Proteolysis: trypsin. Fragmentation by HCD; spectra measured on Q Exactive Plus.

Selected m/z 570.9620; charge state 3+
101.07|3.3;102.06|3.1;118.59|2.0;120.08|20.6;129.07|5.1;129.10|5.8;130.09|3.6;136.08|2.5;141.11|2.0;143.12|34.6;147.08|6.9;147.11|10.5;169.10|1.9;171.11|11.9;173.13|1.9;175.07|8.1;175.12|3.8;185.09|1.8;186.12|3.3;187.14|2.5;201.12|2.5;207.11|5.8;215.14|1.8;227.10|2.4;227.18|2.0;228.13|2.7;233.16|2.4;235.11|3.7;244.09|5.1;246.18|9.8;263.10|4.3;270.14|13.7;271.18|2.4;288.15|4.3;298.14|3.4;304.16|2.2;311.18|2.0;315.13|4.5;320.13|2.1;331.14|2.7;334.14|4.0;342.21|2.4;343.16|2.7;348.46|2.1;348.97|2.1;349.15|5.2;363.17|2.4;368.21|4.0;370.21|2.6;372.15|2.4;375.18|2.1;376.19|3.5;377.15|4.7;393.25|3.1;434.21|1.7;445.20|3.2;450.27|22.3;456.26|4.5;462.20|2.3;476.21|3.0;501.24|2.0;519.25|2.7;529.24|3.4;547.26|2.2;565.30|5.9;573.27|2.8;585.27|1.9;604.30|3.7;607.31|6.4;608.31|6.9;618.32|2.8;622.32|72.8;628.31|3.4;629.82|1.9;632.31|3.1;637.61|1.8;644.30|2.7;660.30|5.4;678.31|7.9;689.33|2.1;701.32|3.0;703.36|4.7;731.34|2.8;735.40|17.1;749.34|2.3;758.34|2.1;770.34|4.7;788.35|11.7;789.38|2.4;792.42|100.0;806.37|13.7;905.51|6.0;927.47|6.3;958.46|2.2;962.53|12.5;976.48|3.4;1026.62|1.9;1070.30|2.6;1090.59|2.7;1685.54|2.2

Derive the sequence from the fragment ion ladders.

Converting the precursor at m/z 570.9620 (3+) to neutral mass gives 1709.864 Da.

Series: y; read from: C-terminus; start: water plus a proton (19.018):
y1 147.11: +128.09 = K
y2 246.18: +99.07 = V
y3 393.25: +147.07 = F
y4 450.27: +57.02 = G
y5 565.30: +115.03 = D
y6 622.32: +57.02 = G
y7 735.40: +113.08 = L/I
y8 792.42: +57.02 = G
y9 905.51: +113.09 = L/I
y10 962.53: +57.02 = G
y 1090.59: +128.06 = possibly Q, or A + G (order not shown)
Remainder from the last y ion to MH+: 620.28 = an unread stretch

Stepping through the b ions from the N-terminus, beginning from a proton (1.007):
b2 175.07: +174.06 = tentatively S + S
b3 288.15: +113.08 = L/I
b 678.31: +390.16 = an unread stretch
b 749.34: +71.03 = A
b 806.37: +57.03 = G
b 976.48: +170.11 = possibly A + V, or G + L/I (order not shown)

Given the precursor mass, the b ion at 288.15 and the y ion at 1090.59 break bonds that are 333.14 apart: possibly F + W (order not shown)
Given the precursor mass, the b ion at 678.31 and the y ion at 1090.59 break bonds that are 57.02 apart: G

That gives [174.06 Da]L[333.14 Da]GAGLGLGDGFVK; these steps do not settle the rest. L stands for leucine or isoleucine, which have the same mass.

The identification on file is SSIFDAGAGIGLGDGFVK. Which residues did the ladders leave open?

174.06 = SS (calculated 174.064)
333.14 = FDA (calculated 333.132)
The peptide's calculated mass is 1709.862 Da.

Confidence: 0.99
Explained peaks: [(101.07, "int AG-CO"), (120.08, "immonium F"), (129.07, "int AG"), (129.10, "y1-H2O"), (130.09, "y1-NH3"), (143.12, "int GI-CO"), (147.08, "a2"), (147.11, "y1"), (171.11, "int GI"), (173.13, "int SI-CO"), (175.07, "b2"), (201.12, "int SI"), (228.13, "int GIG"), (235.11, "int FD-CO"), (244.09, "int DAG"), (246.18, "y2"), (263.10, "int FD"), (270.14, "b3-H2O"), (288.15, "b3"), (304.16, "int GFV"), (315.13, "int DAGA"), (320.13, "int DGF"), (334.14, "int FDA"), (343.16, "int GLGD"), (368.21, "y7 2+"), (376.19, "int IFD"), (377.15, "int GDGF"), (393.25, "y3"), (450.27, "y4"), (565.30, "y5"), (604.30, "y6-H2O"), (622.32, "y6"), (629.82, "y14-H2O 2+"), (660.30, "b7-H2O"), (678.31, "b7"), (703.36, "y15-H2O 2+"), (731.34, "b8-H2O"), (735.40, "y7"), (749.34, "b8"), (788.35, "b9-H2O"), (792.42, "y8"), (806.37, "b9"), (905.51, "y9"), (958.46, "b11-H2O"), (962.53, "y10"), (976.48, "b11"), (1090.59, "y12")]